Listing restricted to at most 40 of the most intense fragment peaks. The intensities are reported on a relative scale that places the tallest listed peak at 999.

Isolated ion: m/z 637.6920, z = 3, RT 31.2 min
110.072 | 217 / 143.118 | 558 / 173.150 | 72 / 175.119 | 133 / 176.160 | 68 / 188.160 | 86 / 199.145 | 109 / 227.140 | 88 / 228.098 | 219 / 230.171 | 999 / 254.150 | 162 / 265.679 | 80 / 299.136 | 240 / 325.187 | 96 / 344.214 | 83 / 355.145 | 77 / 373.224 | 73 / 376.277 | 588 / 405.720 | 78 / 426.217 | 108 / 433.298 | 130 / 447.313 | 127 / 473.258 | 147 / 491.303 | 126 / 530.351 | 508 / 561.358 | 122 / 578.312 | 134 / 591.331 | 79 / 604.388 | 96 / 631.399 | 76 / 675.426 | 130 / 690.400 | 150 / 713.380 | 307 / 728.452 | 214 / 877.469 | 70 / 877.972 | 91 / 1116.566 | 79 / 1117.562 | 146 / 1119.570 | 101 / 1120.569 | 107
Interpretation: (+229.16)-NETRPPC(+57.02)VPTPGK(+229.16)
Confidence: secure
Calculated monoisotopic mass: 1910.0450 Da | Precursor mass error: +4.8 ppm | Explained intensity: 48% | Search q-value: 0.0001 | Species: Mus musculus | Precursor neutral mass: 1910.054 Da | Residues whose order the peaks leave open: T3-R4, P5-V8
Labelled peaks:
y1 376.28
y2 433.30
y3 530.35
y3++ 265.68
y4 631.40
y5 728.45
y9++ 591.33
b1 344.21
b2 473.26
b4-NH3 713.38
b5-NH3++ 405.72
internal-PPC(+57.02) 355.15
cleaved tag 230.17

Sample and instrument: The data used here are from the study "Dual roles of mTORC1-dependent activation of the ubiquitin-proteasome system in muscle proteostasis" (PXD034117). The biological source of the sample is Mus musculus. Conditions of this sample: material: skeletal muscle. Proteins were digested with trypsin. Instrument of acquisition: Q Exactive HF.